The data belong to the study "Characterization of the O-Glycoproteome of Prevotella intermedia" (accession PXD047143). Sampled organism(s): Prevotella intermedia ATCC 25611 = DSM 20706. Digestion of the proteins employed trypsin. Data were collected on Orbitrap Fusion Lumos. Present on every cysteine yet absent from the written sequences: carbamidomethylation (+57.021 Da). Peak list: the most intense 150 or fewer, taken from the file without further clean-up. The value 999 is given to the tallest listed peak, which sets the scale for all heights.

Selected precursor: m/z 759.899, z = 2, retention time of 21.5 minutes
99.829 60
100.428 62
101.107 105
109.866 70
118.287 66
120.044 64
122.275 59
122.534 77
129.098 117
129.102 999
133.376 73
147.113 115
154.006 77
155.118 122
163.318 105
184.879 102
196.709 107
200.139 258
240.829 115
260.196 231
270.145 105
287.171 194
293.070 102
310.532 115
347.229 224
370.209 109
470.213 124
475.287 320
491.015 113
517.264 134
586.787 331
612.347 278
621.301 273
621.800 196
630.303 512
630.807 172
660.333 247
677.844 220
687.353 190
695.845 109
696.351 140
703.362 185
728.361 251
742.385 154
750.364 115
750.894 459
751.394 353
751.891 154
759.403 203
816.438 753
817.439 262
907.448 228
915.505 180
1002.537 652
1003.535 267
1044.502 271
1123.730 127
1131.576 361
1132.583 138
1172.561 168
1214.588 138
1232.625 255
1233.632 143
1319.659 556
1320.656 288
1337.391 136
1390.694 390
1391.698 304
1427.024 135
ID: KASTESVGFHQSLK (prob. 99%)
PTMs: none; Calculated monoisotopic mass: 1517.7838 Da; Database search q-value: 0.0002; Precursor neutral mass: 1517.783 Da; Termini: one end was not made by the enzyme
Peak labels: 129.102 y1-H2O, 816.438 y7, 1002.537 y9, 1319.659 y12, 630.303 b12++, 750.894 parent-H2O++, 1390.694 y13, 1131.576 y10, 751.394 parent-H2O++ M+1, 586.787 b11++, 475.287 y4, 1391.698 y13 M+1, 1320.656 y12 M+1, 612.347 y5, 621.301 b12-H2O++, 1044.502 b10, 1003.535 y9 M+1, 817.439 y7 M+1, 200.139 b2, 1232.625 y11, 660.333 y12++, 260.196 y2, 907.448 b9, 347.229 y3, 677.844 b13-H2O++, 621.800 b12-H2O++ M+1, 287.171 b3, 703.362 b7, 915.505 y8, 630.807 b12++ M+1, 1172.561 b11, 751.891 parent-H2O++ M+2, 1233.632 y11 M+1, 696.351 y13++ M+1, 1132.583 y10 M+1, 517.264 b5, 470.213 internal-GFHQ, 147.113 y1, 370.209 b4-H2O, 695.845 y13++, 101.107 a1, 270.145 b3-NH3